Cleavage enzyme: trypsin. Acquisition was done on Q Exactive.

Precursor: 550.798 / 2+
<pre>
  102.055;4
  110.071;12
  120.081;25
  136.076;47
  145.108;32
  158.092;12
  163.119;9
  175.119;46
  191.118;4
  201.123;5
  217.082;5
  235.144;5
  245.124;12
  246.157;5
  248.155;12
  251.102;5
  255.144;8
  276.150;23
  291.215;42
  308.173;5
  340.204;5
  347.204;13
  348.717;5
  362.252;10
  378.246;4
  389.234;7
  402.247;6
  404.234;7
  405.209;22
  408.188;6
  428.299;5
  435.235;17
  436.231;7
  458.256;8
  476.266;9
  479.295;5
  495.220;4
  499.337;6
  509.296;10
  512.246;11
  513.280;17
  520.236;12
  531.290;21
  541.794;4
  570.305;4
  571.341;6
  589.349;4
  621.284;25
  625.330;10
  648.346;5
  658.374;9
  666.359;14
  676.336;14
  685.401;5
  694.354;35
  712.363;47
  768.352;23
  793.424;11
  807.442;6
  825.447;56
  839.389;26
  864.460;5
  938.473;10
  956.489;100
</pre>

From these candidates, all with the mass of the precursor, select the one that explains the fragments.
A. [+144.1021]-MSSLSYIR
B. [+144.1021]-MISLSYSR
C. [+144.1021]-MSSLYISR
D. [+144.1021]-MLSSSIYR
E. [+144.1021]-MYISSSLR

B, [+144.1021]-MISLSYSR.

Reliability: 99%
Ions assigned:
| m/z | ion |
|---|---|
| 175.119 | y1 |
| 512.246 | y4 |
| 625.330 | y5 |
| 712.363 | y6 |
| 825.447 | y7 |
| 276.150 | b1 |
| 389.234 | b2 |
| 476.266 | b3 |
| 589.349 | b4 |
| 158.092 | y1-NH3 |
| 245.124 | y2-NH3 |
| 408.188 | y3-NH3 |
| 495.220 | y4-NH3 |
| 694.354 | y6-H2O |
| 807.442 | y7-H2O |
| 458.256 | b3-H2O |
| 571.341 | b4-H2O |
| 658.374 | b5-H2O |
| 248.155 | a1 |
| 541.794 | p-H2O²⁺ |
| 136.076 | imm Y |
| 145.108 | intact tag |